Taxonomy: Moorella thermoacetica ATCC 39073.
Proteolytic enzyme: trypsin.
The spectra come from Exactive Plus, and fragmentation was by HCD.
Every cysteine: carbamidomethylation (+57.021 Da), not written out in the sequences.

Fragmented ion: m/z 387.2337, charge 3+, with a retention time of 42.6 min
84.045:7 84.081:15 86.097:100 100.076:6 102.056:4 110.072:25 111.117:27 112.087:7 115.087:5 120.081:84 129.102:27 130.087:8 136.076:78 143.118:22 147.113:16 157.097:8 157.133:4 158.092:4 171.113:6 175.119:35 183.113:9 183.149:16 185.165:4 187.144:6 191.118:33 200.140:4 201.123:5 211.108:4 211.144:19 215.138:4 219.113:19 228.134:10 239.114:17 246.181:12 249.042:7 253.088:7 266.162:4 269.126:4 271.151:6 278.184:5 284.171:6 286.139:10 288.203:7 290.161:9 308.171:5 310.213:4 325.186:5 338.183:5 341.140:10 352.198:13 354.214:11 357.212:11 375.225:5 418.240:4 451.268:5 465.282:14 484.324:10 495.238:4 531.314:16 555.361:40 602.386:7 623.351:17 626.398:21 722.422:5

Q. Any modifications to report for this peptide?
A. No modification to report.

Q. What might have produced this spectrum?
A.
1. INPLVPELHK (99%)

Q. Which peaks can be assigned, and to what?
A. 84.045 -> immonium E-H2O, 84.081 -> immonium K-NH3, 86.097 -> immonium L/I, 102.056 -> immonium E, 110.072 -> immonium H, 129.102 -> y1-H2O, 130.087 -> y1-NH3, 147.113 -> y1, 200.140 -> a2, 211.108 -> b2-NH3, 228.134 -> b2, 266.162 -> y2-H2O, 284.171 -> y2, 310.213 -> int(PLV), 325.186 -> b3, 623.351 -> y5, 722.422 -> y6
Likely also present: HTLLYGVEVK (3+), giving 239.114 -> b2, 246.181 -> y2, 352.198 -> b3, 375.225 -> y3, 465.282 -> b4, 531.314 -> y5